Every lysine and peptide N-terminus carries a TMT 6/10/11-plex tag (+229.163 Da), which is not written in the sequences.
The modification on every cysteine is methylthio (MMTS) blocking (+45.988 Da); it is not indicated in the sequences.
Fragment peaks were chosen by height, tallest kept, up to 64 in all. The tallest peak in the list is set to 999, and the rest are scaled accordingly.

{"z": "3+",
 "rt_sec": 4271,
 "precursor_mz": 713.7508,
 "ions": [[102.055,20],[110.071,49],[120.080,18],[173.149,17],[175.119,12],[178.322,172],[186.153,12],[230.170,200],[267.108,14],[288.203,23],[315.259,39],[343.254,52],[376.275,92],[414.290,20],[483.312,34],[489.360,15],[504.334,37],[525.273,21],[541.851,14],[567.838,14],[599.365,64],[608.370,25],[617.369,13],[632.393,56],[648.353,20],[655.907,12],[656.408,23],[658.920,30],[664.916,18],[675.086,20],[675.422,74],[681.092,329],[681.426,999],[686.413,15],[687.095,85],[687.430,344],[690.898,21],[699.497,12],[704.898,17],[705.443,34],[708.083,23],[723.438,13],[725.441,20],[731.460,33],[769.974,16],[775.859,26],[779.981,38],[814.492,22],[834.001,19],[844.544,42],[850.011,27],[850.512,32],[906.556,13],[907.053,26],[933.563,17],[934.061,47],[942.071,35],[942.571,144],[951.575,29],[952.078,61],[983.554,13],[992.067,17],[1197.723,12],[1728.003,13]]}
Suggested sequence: LAS[Phospho]LEKDLVQQK (confident, 99%)
PTMs: phosphorylation on S3
Calculated monoisotopic mass: 2138.2321 Da
Intensity explained: 34%
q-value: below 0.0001
From protein: Kinesin-like protein KIF16B (Kif16b, B1AVY7)
Position in protein: 836-847
Taxon: Mus musculus
Neutral mass: 2138.231 Da
Ions assigned: 102.055 is immonium E; 230.170 is cleaved tag; 315.259 is a1; 343.254 is b1; 376.275 is y1; 414.290 is b2; 483.312 is b3-98; 504.334 is y2; 541.851 is b6-98^2; 599.365 is b7-98^2; 632.393 is y3; 648.353 is b7^2; 655.907 is b8-98^2; 658.920 is y7^2; 681.092 is precursor-98^3; 704.898 is b8^2; 705.443 is b9-98^2; 723.438 is y8^2; 725.441 is b5-98; 731.460 is y4; 779.981 is y9^2; 814.492 is y10-98^2; 844.544 is y5; 850.011 is y11-98^2; 850.512 is y11-98^2 M+1; 1197.723 is b7-98

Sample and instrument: Taxonomy: Mus musculus. Sample details: strain: C57BL/6J; material: quadriceps muscle; extract: TiO2 phosphopeptide enrichment (acetyl-lysine flow-through); sex: female; mixed groups: young, aged, aged + Corylin, pooled reference. Protease: trypsin. The data come from Orbitrap Fusion Lumos.